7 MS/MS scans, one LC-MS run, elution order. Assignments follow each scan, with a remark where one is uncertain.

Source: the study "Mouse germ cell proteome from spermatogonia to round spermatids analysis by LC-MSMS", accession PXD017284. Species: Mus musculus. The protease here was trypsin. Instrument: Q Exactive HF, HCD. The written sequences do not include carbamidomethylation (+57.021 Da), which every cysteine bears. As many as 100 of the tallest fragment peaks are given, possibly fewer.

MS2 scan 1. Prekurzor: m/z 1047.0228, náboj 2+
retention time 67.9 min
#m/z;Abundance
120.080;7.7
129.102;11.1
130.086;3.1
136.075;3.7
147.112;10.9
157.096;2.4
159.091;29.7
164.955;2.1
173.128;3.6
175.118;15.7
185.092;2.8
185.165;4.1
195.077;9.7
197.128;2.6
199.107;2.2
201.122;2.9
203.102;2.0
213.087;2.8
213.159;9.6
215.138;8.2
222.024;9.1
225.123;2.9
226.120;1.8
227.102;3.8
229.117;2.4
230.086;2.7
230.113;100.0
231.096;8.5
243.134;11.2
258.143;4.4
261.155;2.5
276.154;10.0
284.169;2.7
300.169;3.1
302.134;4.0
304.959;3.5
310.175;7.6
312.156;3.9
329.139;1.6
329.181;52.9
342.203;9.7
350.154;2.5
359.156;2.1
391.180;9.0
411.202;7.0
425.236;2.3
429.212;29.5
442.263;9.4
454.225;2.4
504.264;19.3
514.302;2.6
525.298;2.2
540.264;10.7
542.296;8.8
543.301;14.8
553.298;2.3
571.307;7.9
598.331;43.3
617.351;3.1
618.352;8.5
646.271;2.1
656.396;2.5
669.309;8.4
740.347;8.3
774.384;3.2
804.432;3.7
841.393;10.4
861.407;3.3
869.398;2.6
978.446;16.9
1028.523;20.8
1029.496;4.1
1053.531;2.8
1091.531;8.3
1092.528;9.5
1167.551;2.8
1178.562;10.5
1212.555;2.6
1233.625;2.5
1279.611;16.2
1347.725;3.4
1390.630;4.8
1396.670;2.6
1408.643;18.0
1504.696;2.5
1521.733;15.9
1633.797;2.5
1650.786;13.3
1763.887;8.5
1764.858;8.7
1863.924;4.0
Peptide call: TQVLELETSLHTAEETYK picked at isotope +1
Certainty: 99%
Residues whose order the peaks leave open: T1-Q2, E15-T16
Peaks accounted for: 147.112 -> y1 | 310.175 -> y2 | 540.264 -> y4 | 669.309 -> y5 | 740.347 -> y6 | 841.393 -> y7 | 978.446 -> y8 | 1091.531 -> y9 | 1178.562 -> y10 | 1279.611 -> y11 | 1408.643 -> y12 | 1521.733 -> y13 | 1650.786 -> y14 | 1763.887 -> y15 | 230.113 -> b2 | 329.181 -> b3 | 442.263 -> b4 | 571.307 -> b5 | 129.102 -> y1-H2O | 130.086 -> y1-NH3 | 1390.630 -> y12-H2O | 1504.696 -> y13-NH3 | 213.087 -> b2-NH3 | 312.156 -> b3-NH3 | 425.236 -> b4-NH3 | 553.298 -> b5-H2O | 1233.625 -> b11-H2O | 1764.858 -> b16-H2O | 173.128 -> int SL-CO | 185.165 -> int VL-CO | 201.122 -> int SL | 203.102 -> int ET-CO | 213.159 -> int VL | 215.138 -> int LE-CO | 225.123 -> int LE-H2O | 231.096 -> int ET | 243.134 -> int LE | 302.134 -> int TAE | 342.203 -> int VLE | 136.075 -> immonium Y | 1092.528 -> y9 isotope

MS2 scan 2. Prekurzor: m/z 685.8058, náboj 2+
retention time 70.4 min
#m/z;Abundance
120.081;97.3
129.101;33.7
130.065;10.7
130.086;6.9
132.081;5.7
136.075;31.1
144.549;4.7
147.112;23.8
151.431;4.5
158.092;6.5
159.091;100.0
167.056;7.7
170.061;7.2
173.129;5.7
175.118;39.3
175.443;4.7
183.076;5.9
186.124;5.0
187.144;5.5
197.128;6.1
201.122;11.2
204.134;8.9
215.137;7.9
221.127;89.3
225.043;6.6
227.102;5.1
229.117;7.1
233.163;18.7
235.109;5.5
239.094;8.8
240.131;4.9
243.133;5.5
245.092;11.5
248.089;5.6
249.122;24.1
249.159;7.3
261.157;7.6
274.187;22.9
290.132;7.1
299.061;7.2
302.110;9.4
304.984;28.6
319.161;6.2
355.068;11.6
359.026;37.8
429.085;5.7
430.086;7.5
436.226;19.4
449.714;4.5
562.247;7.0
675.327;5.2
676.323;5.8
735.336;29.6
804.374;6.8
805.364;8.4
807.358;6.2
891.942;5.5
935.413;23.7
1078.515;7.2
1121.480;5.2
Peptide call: TFWMELQDDGK picked at isotope +1
Certainty: 99%
Residues whose order the peaks leave open: T1-F2, Q7-D8
Peaks accounted for: 147.112 -> y1 | 204.134 -> y2 | 319.161 -> y3 | 562.247 -> y5 | 675.327 -> y6 | 804.374 -> y7 | 935.413 -> y8 | 1121.480 -> y9 | 249.122 -> b2 | 129.101 -> y1-H2O | 130.086 -> y1-NH3 | 186.124 -> y2-H2O | 221.127 -> a2 | 215.137 -> int EL-CO | 243.133 -> int EL | 120.081 -> immonium F | 159.091 -> immonium W

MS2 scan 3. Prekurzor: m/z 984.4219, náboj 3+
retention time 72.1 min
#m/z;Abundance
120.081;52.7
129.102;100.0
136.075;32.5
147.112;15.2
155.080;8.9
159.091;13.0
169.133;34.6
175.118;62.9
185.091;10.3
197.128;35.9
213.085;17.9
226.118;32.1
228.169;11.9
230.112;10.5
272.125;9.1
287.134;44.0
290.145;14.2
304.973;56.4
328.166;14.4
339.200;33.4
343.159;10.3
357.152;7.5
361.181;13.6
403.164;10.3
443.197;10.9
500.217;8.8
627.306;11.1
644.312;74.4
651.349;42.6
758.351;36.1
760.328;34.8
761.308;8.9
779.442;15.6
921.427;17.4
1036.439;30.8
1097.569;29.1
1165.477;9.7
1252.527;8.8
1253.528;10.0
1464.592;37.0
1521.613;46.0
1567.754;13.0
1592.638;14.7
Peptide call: MSAQENVPVMN[Deamidated]GVAGPDSEDYNPWADR picked at isotope +1
Certainty: 85%
Close rivals: something else, 15%
Residues whose order the peaks leave open: M1-V7, P8-V13, P16-D17, P23-W24
Peaks accounted for: 175.118 -> y1 | 290.145 -> y2 | 361.181 -> y3 | 644.312 -> y5 | 758.351 -> y6 | 921.427 -> y7 | 1036.439 -> y8 | 1165.477 -> y9 | 1252.527 -> y10 | 1464.592 -> y12 | 1521.613 -> y13 | 761.308 -> y13 2+ | 1592.638 -> y14 | 760.328 -> b7 | 155.080 -> int GP | 169.133 -> int VP-CO | 185.091 -> int PD-CO | 197.128 -> int VP | 213.085 -> int PD | 226.118 -> int AGP | 272.125 -> int N[Deamidated]GV | 287.134 -> int SAQ | 328.166 -> int PVM | 343.159 -> int ENV | 403.164 -> int VMN[Deamidated]G | 500.217 -> int PVMN[Deamidated]G | 136.075 -> immonium Y | 159.091 -> immonium W | 1253.528 -> y10 isotope

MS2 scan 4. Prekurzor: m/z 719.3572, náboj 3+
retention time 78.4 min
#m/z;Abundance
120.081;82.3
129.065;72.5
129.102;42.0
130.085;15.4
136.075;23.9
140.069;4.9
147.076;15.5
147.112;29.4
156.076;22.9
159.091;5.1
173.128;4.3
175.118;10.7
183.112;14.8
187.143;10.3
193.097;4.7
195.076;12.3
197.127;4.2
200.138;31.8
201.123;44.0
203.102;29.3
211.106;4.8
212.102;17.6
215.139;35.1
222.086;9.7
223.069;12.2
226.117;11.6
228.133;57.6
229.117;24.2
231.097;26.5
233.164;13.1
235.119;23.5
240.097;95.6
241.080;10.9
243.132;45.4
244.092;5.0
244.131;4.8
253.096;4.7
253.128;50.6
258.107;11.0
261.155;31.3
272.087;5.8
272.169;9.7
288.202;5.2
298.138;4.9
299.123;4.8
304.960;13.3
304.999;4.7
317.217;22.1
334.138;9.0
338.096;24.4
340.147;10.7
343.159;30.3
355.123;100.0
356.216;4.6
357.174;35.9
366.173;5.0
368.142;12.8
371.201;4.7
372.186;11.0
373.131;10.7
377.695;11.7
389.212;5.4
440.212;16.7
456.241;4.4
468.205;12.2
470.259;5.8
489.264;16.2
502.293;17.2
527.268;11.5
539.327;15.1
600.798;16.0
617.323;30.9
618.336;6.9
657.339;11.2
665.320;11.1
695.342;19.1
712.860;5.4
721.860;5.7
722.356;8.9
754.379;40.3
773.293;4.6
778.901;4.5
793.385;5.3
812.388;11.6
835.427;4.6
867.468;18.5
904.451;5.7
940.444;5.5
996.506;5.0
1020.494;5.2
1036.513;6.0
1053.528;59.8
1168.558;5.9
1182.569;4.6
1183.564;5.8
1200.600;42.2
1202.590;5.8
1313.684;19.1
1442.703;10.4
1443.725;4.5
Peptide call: EQDLNLELFGEIHDLQNK picked at isotope +1
Certainty: 99%
Residues whose order the peaks leave open: E1-Q2, N5-L6
Peaks accounted for: 147.112 -> y1 | 261.155 -> y2 | 389.212 -> y3 | 502.293 -> y4 | 617.323 -> y5 | 754.379 -> y6 | 377.695 -> y6 2+ | 867.468 -> y7 | 996.506 -> y8 | 1053.528 -> y9 | 527.268 -> y9 2+ | 1200.600 -> y10 | 600.798 -> y10 2+ | 1313.684 -> y11 | 657.339 -> y11 2+ | 1442.703 -> y12 | 721.860 -> y12 2+ | 835.427 -> y14 2+ | 258.107 -> b2 | 373.131 -> b3 | 129.102 -> y1-H2O | 130.085 -> y1-NH3 | 244.131 -> y2-NH3 | 371.201 -> y3-H2O | 372.186 -> y3-NH3 | 1036.513 -> y9-NH3 | 1182.569 -> y10-H2O | 1183.564 -> y10-NH3 | 712.860 -> y12-H2O 2+ | 240.097 -> b2-H2O | 241.080 -> b2-NH3 | 355.123 -> b3-H2O | 468.205 -> b4-H2O | 695.342 -> b6-H2O | 200.138 -> int LN-CO | 201.123 -> int DL-CO | 215.139 -> int LE-CO | 228.133 -> int LN | 229.117 -> int DL | 243.132 -> int LE | 244.092 -> int QD | 334.138 -> int FGE | 343.159 -> int DLN | 356.216 -> int LEL | 357.174 -> int QDL | 366.173 -> int IHD | 456.241 -> int DLNL | 470.259 -> int LNLE | 120.081 -> immonium F | 722.356 -> y12 2+ isotope

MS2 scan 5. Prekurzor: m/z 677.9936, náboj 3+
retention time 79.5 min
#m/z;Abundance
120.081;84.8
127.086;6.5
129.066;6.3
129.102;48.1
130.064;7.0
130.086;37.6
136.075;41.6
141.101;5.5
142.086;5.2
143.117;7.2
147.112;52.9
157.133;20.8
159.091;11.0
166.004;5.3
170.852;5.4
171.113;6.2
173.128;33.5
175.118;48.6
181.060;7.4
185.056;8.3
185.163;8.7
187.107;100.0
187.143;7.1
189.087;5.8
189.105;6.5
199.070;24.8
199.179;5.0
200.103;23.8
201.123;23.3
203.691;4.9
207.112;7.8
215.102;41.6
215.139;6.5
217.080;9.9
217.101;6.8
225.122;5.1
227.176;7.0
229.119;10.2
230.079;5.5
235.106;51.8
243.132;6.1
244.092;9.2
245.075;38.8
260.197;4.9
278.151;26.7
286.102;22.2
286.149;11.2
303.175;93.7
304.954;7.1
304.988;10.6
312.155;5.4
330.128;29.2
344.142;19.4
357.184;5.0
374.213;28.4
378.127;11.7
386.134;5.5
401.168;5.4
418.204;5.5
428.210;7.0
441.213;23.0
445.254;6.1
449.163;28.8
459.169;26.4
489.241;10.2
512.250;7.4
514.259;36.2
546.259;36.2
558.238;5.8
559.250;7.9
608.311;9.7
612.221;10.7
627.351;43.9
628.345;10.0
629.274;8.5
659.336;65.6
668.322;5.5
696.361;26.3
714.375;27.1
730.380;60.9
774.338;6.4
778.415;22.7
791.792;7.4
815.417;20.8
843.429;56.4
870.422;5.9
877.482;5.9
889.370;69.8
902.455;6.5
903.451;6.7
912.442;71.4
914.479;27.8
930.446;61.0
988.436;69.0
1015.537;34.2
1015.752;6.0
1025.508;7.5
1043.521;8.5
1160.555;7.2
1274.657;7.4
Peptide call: DVDEVAQ[Deamidated]LDMALALQDQR picked at isotope +1
Certainty: 55%
Close rivals: DVDEVAQLDMALALQDQR picked at isotope +2, 35%
The 1 Da shift has two readings: isotope or deamidation.
Peaks accounted for for the leading candidate: 175.118 -> y1 | 303.175 -> y2 | 418.204 -> y3 | 546.259 -> y4 | 659.336 -> y5 | 730.380 -> y6 | 215.102 -> b2 | 330.128 -> b3 | 459.169 -> b4 | 558.238 -> b5 | 629.274 -> b6 | 286.149 -> y2-NH3 | 357.184 -> y6-NH3 2+ | 187.107 -> a2 | 344.142 -> int VDE | 428.210 -> int ALQD

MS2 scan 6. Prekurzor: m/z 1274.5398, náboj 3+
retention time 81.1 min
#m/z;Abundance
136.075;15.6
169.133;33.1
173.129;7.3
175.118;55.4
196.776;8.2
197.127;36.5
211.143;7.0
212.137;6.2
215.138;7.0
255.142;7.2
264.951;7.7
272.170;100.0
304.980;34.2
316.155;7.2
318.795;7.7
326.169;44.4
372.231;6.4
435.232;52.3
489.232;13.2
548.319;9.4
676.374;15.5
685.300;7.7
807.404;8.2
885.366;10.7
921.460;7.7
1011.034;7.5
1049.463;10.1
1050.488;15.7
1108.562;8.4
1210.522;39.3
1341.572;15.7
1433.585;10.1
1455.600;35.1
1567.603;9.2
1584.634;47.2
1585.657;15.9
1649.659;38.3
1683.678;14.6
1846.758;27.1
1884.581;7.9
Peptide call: IEDNEFHYQEQTDPVEYVENMCENMQLYPR picked at isotope +1
Certainty: 99%
Residues whose order the peaks leave open: I1-H7, Y8-Q11, T12-D13, P14-E16, Y17-V18
Peaks accounted for: 175.118 -> y1 | 272.170 -> y2 | 435.232 -> y3 | 548.319 -> y4 | 676.374 -> y5 | 807.404 -> y6 | 921.460 -> y7 | 1050.488 -> y8 | 1210.522 -> y9 | 1341.572 -> y10 | 1455.600 -> y11 | 1584.634 -> y12 | 1846.758 -> y14 | 885.366 -> b7 | 1433.585 -> b11 | 1649.659 -> b13 | 255.142 -> y2-NH3 | 1567.603 -> y12-NH3 | 215.138 -> a2 | 169.133 -> int PV-CO | 197.127 -> int PV | 326.169 -> int PVE | 489.232 -> int PVEY | 136.075 -> immonium Y

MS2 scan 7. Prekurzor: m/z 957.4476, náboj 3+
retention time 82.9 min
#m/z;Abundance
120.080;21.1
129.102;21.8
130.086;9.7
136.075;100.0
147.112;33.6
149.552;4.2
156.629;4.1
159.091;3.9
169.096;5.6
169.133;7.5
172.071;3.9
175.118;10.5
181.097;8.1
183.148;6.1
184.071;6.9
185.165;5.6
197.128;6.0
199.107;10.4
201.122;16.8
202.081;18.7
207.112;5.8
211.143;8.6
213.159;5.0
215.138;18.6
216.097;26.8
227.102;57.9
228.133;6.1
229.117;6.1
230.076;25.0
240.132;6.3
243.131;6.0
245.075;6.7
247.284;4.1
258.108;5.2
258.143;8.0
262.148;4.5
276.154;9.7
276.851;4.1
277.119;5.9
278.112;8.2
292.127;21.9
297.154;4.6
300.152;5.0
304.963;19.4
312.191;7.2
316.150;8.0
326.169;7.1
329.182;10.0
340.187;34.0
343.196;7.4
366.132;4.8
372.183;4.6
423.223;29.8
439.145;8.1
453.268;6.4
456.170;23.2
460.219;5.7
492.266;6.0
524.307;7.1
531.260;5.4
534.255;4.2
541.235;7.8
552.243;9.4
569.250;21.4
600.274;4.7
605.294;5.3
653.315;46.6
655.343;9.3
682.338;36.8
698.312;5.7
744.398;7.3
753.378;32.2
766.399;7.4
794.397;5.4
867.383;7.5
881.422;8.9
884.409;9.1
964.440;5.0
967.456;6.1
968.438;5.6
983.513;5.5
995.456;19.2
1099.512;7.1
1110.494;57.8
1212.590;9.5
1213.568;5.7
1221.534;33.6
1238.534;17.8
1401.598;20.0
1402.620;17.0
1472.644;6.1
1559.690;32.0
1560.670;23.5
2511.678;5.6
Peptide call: NDPEILAMTNLVSAYQN[Deamidated]NDITEFEK
Certainty: 90%
Close rivals: NDPEILAMTNLVSAYQNN[Deamidated]DITEFEK, 5%
Too few site-determining ions to place the modification firmly.
Residues whose order the peaks leave open: N1-D2, P3-E4, T9-N10, T21-E22
Peaks accounted for for the leading candidate: 147.112 -> y1 | 276.154 -> y2 | 423.223 -> y3 | 653.315 -> y5 | 766.399 -> y6 | 881.422 -> y7 | 995.456 -> y8 | 1110.494 -> y9 | 1238.534 -> y10 | 1401.598 -> y11 | 1472.644 -> y12 | 1559.690 -> y13 | 230.076 -> b2 | 456.170 -> b4 | 569.250 -> b5 | 682.338 -> b6 | 753.378 -> b7 | 884.409 -> b8 | 1099.512 -> b10 | 1212.590 -> b11 | 129.102 -> y1-H2O | 130.086 -> y1-NH3 | 258.143 -> y2-H2O | 534.255 -> y4-H2O | 1221.534 -> y10-NH3 | 439.145 -> b4-NH3 | 867.383 -> b8-NH3 | 967.456 -> b9-H2O | 968.438 -> b9-NH3 | 202.081 -> a2 | 185.165 -> int LV-CO | 197.128 -> int IT-H2O | 199.107 -> int PE-CO | 201.122 -> int DI-CO | 213.159 -> int LV | 215.138 -> int IT | 216.097 -> int TN | 227.102 -> int PE | 228.133 -> int NL | 229.117 -> int DI | 243.131 -> int EI | 277.119 -> int EF | 292.127 -> int YQ | 329.182 -> int TNL | 340.187 -> int PEI | 453.268 -> int PEIL | 460.219 -> int MTNL | 524.307 -> int PEILA | 655.343 -> int PEILAM | 120.080 -> immonium F | 136.075 -> immonium Y